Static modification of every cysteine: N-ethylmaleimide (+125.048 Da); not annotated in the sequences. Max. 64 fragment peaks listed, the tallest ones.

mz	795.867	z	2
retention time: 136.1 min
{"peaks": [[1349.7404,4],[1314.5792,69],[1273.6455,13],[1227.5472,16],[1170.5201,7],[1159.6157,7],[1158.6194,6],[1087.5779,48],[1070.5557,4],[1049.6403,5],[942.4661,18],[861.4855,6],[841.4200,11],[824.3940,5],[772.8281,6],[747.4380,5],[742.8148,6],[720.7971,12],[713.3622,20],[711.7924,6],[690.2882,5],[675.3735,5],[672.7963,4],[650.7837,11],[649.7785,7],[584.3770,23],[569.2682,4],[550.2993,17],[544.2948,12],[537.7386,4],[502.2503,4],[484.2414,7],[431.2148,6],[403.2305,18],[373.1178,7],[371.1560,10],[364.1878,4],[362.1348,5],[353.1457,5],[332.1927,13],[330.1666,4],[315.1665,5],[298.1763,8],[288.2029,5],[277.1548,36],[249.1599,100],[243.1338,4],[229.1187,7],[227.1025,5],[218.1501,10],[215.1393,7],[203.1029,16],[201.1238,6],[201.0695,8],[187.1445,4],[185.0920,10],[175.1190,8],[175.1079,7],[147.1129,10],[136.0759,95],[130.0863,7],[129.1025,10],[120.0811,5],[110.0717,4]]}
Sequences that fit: {"YLSGCTQYFANAK": "99%"}
Mods: only the fixed ones
Elemental formula: C72H103N17O22S
Monoisotopic mass: 1589.7184 Da
Share of listed intensity explained: 60%
Cleavages seen: 11 of 12
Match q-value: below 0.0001
Protein match: Myosin heavy chain 95F (jar, Q01989)
Protein positions: 273-285
Measured neutral mass: 1589.719 Da
Stretches of unproven order: Y1-L2
What each peak is: y1 147.1129 | y2 218.1501 | y3 332.1927 | y4 403.2305 | y5 550.2993 | y6 713.3622 | y7 841.4200 | y8 942.4661 | y9 1170.5201 | y10 1227.5472 | y11 1314.5792 | b2 277.1548 | b3 364.1878 | y1-H2O 129.1025 | y1-NH3 130.0863 | y2-NH3 201.1238 | y3-NH3 315.1665 | y7-NH3 824.3940 | a2 249.1599 | internal-SGC 373.1178 | imm F 120.0811 | imm Y 136.0759
Looks chimeric with: TTLDAPENYPINLK, charge 2, m/z 794.92; its peaks: b2 203.1029 | b4 431.2148 | b5 502.2503 | y5 584.3770 | y6 747.4380 | y7 861.4855 | y9 1087.5779 | y10 1158.6194 | y11 1273.6455

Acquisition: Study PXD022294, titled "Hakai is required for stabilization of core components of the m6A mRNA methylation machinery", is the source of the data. The sample analysed here came from Drosophila melanogaster. Sample details: strain: S2R+; material: cells; genotype: control knockdown (lacZ dsRNA). The proteins had been digested by trypsin. Which instrument and fragmentation? Q Exactive Plus and HCD.